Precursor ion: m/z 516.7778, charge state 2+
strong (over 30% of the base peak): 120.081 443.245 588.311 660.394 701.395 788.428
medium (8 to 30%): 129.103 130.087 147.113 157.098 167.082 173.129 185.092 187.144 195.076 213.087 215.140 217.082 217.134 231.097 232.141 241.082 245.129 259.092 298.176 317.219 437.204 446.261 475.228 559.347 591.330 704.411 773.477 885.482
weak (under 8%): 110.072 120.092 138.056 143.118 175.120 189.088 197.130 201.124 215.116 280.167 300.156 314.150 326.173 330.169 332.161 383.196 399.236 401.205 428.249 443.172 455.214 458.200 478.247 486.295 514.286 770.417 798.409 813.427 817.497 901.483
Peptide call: FPSIINEGR, 0.99
PTMs: none
Elemental formula: C46H73N13O14
Precursor mass error: +1.0 ppm
Share of listed intensity explained: 57%
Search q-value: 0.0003
Protein: Heat shock protein 25.4 (100141506, B0ZT34)
Organism: Bombyx mori
Residues the ladder does not order: N6-E7
Explained peaks: [(175.120, "y1"), (232.141, "y2"), (475.228, "y4"), (588.311, "y5"), (701.395, "y6"), (788.428, "y7"), (885.482, "y8"), (443.245, "y8(2+)"), (245.129, "b2"), (332.161, "b3"), (215.116, "y2-NH3"), (458.200, "y4-NH3"), (770.417, "y7-H2O"), (314.150, "b3-H2O"), (217.134, "a2"), (157.098, "internal PS-CO"), (167.082, "internal PS-H2O"), (173.129, "internal SI-CO"), (185.092, "internal PS"), (201.124, "internal SI"), (280.167, "internal PSI-H2O"), (298.176, "internal PSI"), (428.249, "internal SIIN"), (120.081, "Imm-F")]
Probably co-isolated: EELTLEGIK (2+, m/z 516.28): y1 147.113, b2 259.092, y3 317.219, y4 446.261, y5 559.347, y6 660.394, y7 773.477

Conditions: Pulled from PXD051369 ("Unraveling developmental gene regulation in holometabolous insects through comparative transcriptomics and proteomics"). The sample comes from Bombyx mori. Conditions of this sample: material: whole animal; time: pupa, day 3 post-pupation; stage: pupa. Protease: trypsin. Tandem mass spectra were obtained on Orbitrap Exploris 480 by means of HCD fragmentation.